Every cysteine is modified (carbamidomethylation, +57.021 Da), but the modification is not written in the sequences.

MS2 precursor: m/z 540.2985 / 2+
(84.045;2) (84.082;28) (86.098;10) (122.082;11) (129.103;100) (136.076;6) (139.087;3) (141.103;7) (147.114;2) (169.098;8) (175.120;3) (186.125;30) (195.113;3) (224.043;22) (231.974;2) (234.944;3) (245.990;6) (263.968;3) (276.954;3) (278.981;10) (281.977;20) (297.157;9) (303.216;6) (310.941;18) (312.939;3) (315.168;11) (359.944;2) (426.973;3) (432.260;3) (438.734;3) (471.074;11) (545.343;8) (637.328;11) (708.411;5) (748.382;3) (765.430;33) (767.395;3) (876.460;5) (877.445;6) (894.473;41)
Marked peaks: imm E-H2O (84.045) | imm K-NH3 (84.082) | imm L/I (86.098) | y1-H2O (129.103) | imm Y (136.076) | y1 (147.114) | b2-NH3 (169.098) | b2 (186.125) | b3-H2O (297.157) | y2 (303.216) | b3 (315.168) | y3 (432.260) | y7-H2O^2 (438.734) | y4 (545.343) | y5 (708.411) | y6 (765.430) | y7-H2O (876.460) | y7-NH3 (877.445) | y7 (894.473)
Interpretation: GKEGYIERK
Probability: 99%
Runners-up: n/a
Calculated monoisotopic mass: 1078.5771 Da; Error: +4.9 ppm; Intensity explained: 68%; Bonds covered: 7 of 8; Observed mass: 1078.582 Da

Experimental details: Source organism: Homo sapiens. Bcnt protein (in vitro CBP-acetylated or purified from cells) digested with trypsin or Asp-N; LC-MS/MS on Q Exactive for phosphorylation and acetylation site mapping. The sample: method: trypsin digestion; ptm analysed: acetylation. The peptides come from proteins digested with trypsin. Fragmentation technique: HCD.